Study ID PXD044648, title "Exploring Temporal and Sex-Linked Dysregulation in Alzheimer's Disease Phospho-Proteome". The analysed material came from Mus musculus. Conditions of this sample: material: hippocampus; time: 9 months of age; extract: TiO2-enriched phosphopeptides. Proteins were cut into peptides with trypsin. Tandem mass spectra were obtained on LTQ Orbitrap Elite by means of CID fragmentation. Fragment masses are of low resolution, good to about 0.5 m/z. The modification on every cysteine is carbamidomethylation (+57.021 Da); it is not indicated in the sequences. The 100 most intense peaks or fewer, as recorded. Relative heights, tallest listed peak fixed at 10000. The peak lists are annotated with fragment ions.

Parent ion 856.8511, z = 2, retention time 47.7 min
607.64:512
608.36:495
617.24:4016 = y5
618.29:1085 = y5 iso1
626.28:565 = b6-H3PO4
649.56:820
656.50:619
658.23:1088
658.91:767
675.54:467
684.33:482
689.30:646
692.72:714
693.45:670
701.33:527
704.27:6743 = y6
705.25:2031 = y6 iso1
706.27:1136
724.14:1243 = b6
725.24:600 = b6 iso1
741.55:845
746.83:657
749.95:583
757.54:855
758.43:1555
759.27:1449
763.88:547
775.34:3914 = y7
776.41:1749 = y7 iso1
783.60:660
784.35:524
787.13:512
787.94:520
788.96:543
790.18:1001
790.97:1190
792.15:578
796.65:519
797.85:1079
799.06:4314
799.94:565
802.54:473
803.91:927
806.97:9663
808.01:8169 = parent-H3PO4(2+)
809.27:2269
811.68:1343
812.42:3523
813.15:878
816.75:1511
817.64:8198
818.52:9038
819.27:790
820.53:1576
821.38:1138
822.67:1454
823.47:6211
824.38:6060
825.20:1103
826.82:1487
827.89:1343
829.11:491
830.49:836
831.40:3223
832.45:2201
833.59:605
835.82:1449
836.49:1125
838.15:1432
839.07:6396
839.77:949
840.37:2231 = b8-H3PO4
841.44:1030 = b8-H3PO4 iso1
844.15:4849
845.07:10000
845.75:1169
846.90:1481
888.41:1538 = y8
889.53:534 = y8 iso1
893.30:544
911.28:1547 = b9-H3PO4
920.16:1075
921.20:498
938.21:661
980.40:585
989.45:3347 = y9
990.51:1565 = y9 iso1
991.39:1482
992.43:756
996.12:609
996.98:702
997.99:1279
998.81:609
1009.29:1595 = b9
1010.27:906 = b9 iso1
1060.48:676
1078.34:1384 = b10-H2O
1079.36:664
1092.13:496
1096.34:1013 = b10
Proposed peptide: DDS[+79.9663]PTQTLASPNACR
Confidence: 0.95
Chemical formula: C64H106N21O30PS
Precursor mass error: +0.2 ppm
Share of listed intensity explained: 26%
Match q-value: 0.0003
From protein: TBC1 domain family member 15 (Tbc1d15, Q9CXF4)
Position in protein: 653-667